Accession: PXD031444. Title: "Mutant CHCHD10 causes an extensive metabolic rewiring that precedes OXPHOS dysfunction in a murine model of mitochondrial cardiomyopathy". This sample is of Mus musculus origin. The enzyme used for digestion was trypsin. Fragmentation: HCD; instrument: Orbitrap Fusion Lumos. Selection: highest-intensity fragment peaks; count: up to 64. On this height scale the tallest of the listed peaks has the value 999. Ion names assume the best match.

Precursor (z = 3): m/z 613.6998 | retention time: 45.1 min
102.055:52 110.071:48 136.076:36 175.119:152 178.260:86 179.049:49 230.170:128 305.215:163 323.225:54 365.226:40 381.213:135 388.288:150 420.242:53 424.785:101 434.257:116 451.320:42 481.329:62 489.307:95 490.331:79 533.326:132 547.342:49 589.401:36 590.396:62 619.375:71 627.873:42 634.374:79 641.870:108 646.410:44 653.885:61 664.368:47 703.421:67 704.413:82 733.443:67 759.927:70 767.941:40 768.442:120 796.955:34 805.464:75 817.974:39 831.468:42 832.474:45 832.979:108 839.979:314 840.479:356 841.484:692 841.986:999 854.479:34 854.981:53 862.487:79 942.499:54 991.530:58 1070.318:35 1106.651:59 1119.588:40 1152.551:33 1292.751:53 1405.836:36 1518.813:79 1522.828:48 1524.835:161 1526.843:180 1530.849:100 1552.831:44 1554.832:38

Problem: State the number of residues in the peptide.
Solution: 10 residues in total.

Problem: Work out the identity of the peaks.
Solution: 175.119 y1, 424.785 y4++, 489.307 y5++, 1106.651 y6, 1292.751 y8, 1405.836 y9, 703.421 y9++, 434.257 b1, 547.342 b2, 634.374 b3, 733.443 b4, 862.487 b5, 991.530 b6, 1119.588 b7, 590.396 y2-NH3, 102.055 imm. E, 305.215 tag ion

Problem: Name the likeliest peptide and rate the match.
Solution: [+304.2071]-ELSVEEQIK[+304.2071]R
Assignment confidence: 99%
Next best: none found